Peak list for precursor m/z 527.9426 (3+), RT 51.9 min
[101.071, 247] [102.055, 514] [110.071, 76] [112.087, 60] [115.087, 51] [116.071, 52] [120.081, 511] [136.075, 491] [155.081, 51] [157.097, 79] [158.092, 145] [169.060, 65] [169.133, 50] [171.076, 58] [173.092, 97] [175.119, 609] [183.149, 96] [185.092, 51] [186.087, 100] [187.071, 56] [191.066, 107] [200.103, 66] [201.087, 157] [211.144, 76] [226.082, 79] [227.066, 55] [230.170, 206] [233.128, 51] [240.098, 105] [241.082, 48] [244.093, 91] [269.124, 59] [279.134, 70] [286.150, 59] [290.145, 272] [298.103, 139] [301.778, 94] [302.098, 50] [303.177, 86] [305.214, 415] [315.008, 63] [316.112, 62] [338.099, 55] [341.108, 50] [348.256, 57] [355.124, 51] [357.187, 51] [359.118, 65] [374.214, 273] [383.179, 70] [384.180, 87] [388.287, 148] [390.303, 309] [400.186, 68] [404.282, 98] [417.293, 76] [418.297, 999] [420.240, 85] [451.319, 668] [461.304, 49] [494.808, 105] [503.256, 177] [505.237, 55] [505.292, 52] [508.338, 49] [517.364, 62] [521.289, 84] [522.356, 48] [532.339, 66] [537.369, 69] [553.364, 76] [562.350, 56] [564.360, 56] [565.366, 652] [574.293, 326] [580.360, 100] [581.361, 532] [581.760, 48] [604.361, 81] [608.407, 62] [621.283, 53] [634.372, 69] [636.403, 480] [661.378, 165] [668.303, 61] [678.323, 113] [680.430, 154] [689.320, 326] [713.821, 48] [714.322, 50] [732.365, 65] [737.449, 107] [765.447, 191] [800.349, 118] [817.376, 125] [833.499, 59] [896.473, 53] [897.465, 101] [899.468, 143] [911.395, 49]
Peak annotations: y1 +R at 175.119, y2 +Q at 303.177, y3 +A at 374.214, y4 +E at 503.256, y5 +A at 574.293, y6 +D at 689.320, y7 +Q at 817.376, b1 +(+304.21)-I at 418.297, b2 +F at 565.366, b3 +A at 636.403, b4 +E at 765.447, y1-NH3 at 158.092, y2-NH3 at 286.150, y3-NH3 at 357.187, y5-NH3²⁺ at 279.134, y7-NH3 at 800.349, y7-H2O²⁺ at 400.186, a1 at 390.303, a2 at 537.369, a3 at 608.407, a4 at 737.449, internal-DAE-H2O at 298.103, internal-DAE at 316.112, immonium Q at 101.071, immonium E at 102.055, immonium R-NH3 at 112.087, immonium F at 120.081, whole tag at 305.214
Possible peptides:
#1 (+304.21)-IFAEQDAEAQR - very strong, 99%
Modifications: a TMTpro tag on the N-terminus
Chemical formula: C62[13C]7H109N17[15N]2O23
Precursor error: -3.8 ppm
Bonds covered: 10 of 10
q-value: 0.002
Measured neutral mass: 1580.806 Da
Residues whose order the peaks leave open: none

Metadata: The origin of the sample is Arabidopsis thaliana. Sample conditions: material: seedlings; medium: MS solid medium. Digestion: trypsin. Precursors were fragmented using HCD; instrument: Q Exactive HF.